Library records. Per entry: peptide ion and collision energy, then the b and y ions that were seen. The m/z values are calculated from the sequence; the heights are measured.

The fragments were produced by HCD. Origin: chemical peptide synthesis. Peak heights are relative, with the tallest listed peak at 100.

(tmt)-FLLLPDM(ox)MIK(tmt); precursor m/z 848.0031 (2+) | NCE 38
376.276	39	y1
377.239	52	b1
489.360	14	y2
490.323	70	b2
603.407	100	b3
620.400	8	y3
716.491	64	b4
767.436	5	y4
928.570	11	b6
979.515	12	y6
1092.599	2	y7
1205.683	2	y8

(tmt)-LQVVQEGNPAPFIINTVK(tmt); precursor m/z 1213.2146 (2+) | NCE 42
343.254	57	b1
376.276	42	y1
471.313	100	b2
475.344	14	y2
570.381	47	b3
576.392	10	y3
669.450	25	b4
690.435	12	y4
797.508	13	b5
803.519	6	y5
916.603	2	y6
926.551	7	b6
983.572	5	b7
1097.615	12	b8
1160.724	5	y8
1265.705	2	b10
1328.814	2	y10

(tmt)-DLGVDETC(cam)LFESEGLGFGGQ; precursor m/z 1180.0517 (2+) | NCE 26
147.076	29	y1
204.098	22	y2
261.119	31	y3
345.197	11	b1
408.188	51	y4
465.209	100	y5
578.293	24	y6
614.371	25	b4
635.315	60	y7
729.398	26	b5
764.357	18	y8
851.389	21	y9
858.441	28	b6
959.488	17	b7
980.432	16	y10
1119.519	24	b8
1127.500	11	y11
1232.603	54	b9
1379.671	33	b10
1508.714	29	b11

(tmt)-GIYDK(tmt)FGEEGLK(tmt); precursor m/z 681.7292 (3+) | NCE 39
287.192	56	b1
376.276	53	y1
400.276	42	b2
489.360	11	y2
518.316	10	b5++
546.381	43	y3
563.339	18	b3
591.850	5	b6++
620.361	9	b7++
675.424	23	y4
678.366	100	b4
683.411	24	y8++
684.882	13	b8++
740.924	3	y9++
749.403	10	b9++
777.914	12	b10++
804.466	8	y5
822.456	5	y10++
834.456	4	b11++
861.488	32	y6
878.998	2	y11++
1008.556	24	y7
1035.624	3	b5
1368.756	3	b8
1497.799	1	b9
1554.820	2	b10

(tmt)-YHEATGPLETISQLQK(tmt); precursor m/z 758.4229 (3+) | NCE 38
252.671	2	y2++
265.650	5	b2++
309.213	2	y3++
330.171	22	b3++
365.690	14	b4++
376.276	99	y1
393.234	17	b1
416.214	8	b5++
444.724	54	b6++
493.251	61	b7++
504.334	100	y2
530.292	25	b2
549.793	42	b8++
614.314	42	b9++
617.418	66	y3
659.335	32	b3
664.838	20	b10++
721.380	2	b11++
730.372	34	b4
745.477	21	y4
831.420	27	b5
832.509	60	y5
888.441	40	b6
945.593	10	y6
985.494	1	b7
1046.641	5	y7
1098.578	8	b8
1175.683	2	y8
1227.621	6	b9
1328.668	3	b10

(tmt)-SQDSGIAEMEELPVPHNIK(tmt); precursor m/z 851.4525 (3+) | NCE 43
317.202	12	b1
370.734	40	y4++
376.276	77	y1
419.261	15	y5++
445.261	13	b2
489.360	50	y2
560.288	52	b3
603.403	100	y3
647.320	16	b4
704.341	94	b5
740.462	23	y4
817.425	70	b6
837.514	60	y5
888.462	46	b7
936.583	2	y6
1017.505	66	b8
1033.636	6	y7
1148.546	13	b9
1277.588	13	b10
1406.631	13	b11
1519.715	2	b12